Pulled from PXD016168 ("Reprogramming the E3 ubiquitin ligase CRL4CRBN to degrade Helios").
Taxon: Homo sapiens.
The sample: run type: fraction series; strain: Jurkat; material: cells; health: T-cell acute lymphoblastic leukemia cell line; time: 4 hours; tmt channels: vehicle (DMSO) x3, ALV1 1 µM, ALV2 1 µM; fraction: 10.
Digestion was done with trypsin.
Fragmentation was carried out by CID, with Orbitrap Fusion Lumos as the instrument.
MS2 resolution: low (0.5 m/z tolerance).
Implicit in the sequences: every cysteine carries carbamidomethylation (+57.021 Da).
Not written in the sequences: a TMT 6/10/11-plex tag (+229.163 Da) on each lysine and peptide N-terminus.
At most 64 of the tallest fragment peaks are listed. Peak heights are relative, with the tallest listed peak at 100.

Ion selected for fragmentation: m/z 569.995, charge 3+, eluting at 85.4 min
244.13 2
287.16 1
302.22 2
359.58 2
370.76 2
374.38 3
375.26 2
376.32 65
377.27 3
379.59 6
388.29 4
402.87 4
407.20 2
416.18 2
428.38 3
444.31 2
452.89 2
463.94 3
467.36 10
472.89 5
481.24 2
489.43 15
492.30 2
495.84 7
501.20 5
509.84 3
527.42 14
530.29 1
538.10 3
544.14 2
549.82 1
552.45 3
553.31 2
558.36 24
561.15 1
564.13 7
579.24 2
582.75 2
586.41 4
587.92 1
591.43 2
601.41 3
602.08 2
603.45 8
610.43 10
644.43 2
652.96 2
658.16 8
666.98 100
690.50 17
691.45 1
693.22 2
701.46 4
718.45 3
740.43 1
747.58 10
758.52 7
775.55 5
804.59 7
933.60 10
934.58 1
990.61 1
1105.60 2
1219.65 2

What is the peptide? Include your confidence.
VVVYGGEGDNLK (very strong)

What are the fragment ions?
666.98 b11++, 376.32 y1, 690.50 b4 or y11++, 489.43 y2, 527.42 b3, 933.60 b7, 610.43 b10++, 467.36 b7++, 747.58 b5, 603.45 y3, 758.52 y5-NH3, 804.59 b6, 564.13 parent-H2O+++, 495.84 b8++, 775.55 y5, 402.87 b6++, 701.46 y4-NH3, 586.41 y3-NH3, 388.29 y5++, 377.27 y1 M+1, 601.41 b10-H2O++, 718.45 y4, 509.84 y8++, 428.38 b2, 452.89 y6++, 481.24 y7++, 1219.65 b10, 1105.60 b9, 934.58 b7 M+1, 990.61 b8